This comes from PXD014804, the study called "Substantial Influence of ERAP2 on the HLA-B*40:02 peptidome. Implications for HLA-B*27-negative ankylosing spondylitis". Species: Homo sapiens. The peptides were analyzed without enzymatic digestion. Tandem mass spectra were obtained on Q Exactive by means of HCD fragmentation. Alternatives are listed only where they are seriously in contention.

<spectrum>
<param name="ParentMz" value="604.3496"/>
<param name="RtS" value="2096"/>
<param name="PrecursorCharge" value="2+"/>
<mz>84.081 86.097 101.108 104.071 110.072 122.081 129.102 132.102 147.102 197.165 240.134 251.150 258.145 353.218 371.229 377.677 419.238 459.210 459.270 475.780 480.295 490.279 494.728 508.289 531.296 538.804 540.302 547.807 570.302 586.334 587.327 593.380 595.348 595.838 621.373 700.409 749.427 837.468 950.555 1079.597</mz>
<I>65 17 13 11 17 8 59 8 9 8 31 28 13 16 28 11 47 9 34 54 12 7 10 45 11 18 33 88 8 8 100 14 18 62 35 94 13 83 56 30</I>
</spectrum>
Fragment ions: 132.10 y(1) +L, 459.27 y(4) +GNR, 587.33 y(5) +Q, 700.41 y(6) +I, 837.47 y(7) +H, 419.24 y(7)^2+, 950.56 y(8) +L, 475.78 y(8)^2+, 1079.60 y(9) +E, 540.30 y(9)^2+, 258.15 b(2) +KE, 371.23 b(3) +L, 508.29 b(4) +H, 621.37 b(5) +I, 749.43 b(6) +Q, 538.80 b(9)^2+ +GNR, 570.30 y(5)-NH3, 531.30 y(9)-H2O^2+, 240.13 b(2)-H2O, 353.22 b(3)-H2O, 490.28 b(4)-H2O, 101.11 a(1), 480.30 a(4), 593.38 a(5), 595.35 precursor-H2O^2+, 595.84 precursor-NH3^2+, 251.15 internal LH, 84.08 imm. K-NH3, 86.10 imm. L/I, 110.07 imm. H
What it could be:
1) KELHIQGNRL | 99%
PTMs: none
Theoretical neutral mass: 1206.6833 Da
Mass error: +1.1 ppm
Explained intensity: 82%
Backbone bonds with an ion: 7 of 9
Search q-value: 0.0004
Taxon: Homo sapiens